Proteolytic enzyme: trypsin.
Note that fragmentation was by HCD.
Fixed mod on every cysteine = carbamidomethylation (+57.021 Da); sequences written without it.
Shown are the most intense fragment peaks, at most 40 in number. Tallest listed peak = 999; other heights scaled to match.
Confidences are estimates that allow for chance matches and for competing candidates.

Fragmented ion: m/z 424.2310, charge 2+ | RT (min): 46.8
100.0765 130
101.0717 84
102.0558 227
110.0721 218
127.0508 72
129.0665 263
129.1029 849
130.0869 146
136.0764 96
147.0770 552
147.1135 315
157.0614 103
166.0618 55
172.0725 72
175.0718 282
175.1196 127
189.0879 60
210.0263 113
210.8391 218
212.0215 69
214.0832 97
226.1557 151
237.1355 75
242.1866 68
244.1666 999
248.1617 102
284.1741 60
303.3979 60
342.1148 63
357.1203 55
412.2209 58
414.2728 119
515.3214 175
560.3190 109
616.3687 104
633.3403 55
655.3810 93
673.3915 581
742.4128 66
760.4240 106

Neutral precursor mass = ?
M = (m/z − 1.00728) × 2 = 846.447 Da.

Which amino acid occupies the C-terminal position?
The residue is lysine (K).

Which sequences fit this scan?
SSGTTGLPK - 99%

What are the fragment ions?
129.1029 → y1-H2O
130.0869 → y1-NH3
147.0770 → a2
147.1135 → y1
157.0614 → b2-H2O
175.0718 → b2
214.0832 → b3-H2O
226.1557 → y2-H2O
244.1666 → y2
414.2728 → y4
515.3214 → y5
616.3687 → y6
655.3810 → y7-H2O
673.3915 → y7
742.4128 → y8-H2O
760.4240 → y8